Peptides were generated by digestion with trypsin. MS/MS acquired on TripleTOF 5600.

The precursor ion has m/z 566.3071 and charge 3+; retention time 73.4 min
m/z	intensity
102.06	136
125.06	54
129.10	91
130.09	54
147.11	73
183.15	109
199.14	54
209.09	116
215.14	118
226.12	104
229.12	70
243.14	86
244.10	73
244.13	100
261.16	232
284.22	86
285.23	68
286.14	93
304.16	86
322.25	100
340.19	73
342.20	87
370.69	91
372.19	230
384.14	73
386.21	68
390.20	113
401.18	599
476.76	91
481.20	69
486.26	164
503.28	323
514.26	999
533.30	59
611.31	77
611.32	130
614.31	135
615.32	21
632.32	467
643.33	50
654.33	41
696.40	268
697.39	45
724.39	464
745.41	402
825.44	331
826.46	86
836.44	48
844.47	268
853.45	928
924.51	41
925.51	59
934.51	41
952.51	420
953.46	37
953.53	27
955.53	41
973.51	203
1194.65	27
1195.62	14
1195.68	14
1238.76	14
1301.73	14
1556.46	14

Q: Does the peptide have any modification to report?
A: No, none.

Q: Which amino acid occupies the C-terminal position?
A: That is lysine (K).

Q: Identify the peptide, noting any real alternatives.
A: ERDIPIEVLELENK 0.98

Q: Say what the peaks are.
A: y1 147.11; y2 261.16; y3 390.20; y4 503.28; y5 632.32; y6 745.41; y7 844.47; y8 973.51; b3 401.18; b4 514.26; b5 611.32; b6 724.39; b7 853.45; b8 952.51; b8(2+) 476.76; b9(2+) 533.30; b10 1194.65; y2-NH3 244.13; y3-H2O 372.19; y4-NH3 486.26; y4-H2O(2+) 243.14; y5-H2O 614.31; y7-H2O 826.46; y12-H2O(2+) 697.39; b8-H2O 934.51; a1 102.06; a6 696.40; a8 924.51; int DI 229.12; int IEV 342.20

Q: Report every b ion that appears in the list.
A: b3, b4, b5, b6, b7, b8, b9 and b10.

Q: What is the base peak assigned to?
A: Identity of m/z 514.26: b4 - the first 4 residues (ERDI), charge 1+.

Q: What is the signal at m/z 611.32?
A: The annotation at m/z 611.32 is b5, which stands for the first 5 residues (ERDIP), charge 1+.

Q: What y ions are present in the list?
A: y1, y2, y3, y4, y5, y6, y7 and y8.